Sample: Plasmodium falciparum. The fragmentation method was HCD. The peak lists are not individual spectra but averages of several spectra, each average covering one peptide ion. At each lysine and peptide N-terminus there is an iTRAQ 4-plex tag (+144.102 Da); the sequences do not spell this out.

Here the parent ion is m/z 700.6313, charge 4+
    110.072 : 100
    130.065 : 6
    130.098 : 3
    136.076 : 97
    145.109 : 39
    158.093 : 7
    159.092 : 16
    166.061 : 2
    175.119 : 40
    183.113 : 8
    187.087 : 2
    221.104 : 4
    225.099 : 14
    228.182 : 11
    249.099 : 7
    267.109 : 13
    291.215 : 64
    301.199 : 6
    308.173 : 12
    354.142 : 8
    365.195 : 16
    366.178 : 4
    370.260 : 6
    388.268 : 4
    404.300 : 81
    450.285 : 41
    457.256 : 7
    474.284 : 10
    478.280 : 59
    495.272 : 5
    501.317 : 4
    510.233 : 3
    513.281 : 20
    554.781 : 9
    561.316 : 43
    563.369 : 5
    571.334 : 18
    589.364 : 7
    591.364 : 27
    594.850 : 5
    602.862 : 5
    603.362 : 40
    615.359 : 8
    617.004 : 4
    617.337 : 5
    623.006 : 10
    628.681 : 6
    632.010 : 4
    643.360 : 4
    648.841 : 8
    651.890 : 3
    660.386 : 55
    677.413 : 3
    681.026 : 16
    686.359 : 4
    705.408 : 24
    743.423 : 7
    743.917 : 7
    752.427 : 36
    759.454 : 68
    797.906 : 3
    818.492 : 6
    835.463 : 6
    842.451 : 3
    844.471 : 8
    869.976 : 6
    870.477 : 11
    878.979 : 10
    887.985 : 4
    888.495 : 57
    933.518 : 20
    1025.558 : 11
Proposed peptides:
  YGIINLDKPSNPSSHEVVSWIR | very strong, 99%
Molecular formula: C121[13C]6H199N33[15N]2O36 | Theoretical neutral mass: 2798.4959 Da
Annotation: imm H = 110.072; imm Y = 136.076; y6 = 759.454; b3 = 478.280; y7 = 888.495; y5 = 660.386; y4 = 561.316; a3 = 450.285; b8²⁺ = 603.362; y1 = 175.119; cleaved tag = 145.109; b11²⁺ = 752.427; b4 = 591.364; b5 = 705.408; y8²⁺ = 513.281; b7 = 933.518; internal KPSN = 571.334; imm W = 159.092; b2 = 365.195; b16³⁺ = 681.026; internal SH = 225.099; internal HE = 267.109; b1 = 308.173; y8 = 1025.558; b14-H2O²⁺ = 878.979; y3 = 474.284; y15³⁺ = 623.006; internal NLDK = 615.359; internal SHE = 354.142; b13²⁺ = 844.471; y11²⁺ = 648.841; y1-NH3 = 158.093; y3-NH3 = 457.256; b11-NH3²⁺ = 743.917; internal HE-H2O = 249.099; b11-H2O²⁺ = 743.423; internal KP = 370.260; b13-H2O²⁺ = 835.463; b6 = 818.492; a4 = 563.369; b8-NH3²⁺ = 594.850; b14²⁺ = 887.985; internal HEV = 366.178; y5-NH3 = 643.360; internal LDK = 501.317; a5 = 677.413; y14²⁺ = 797.906; b9²⁺ = 651.890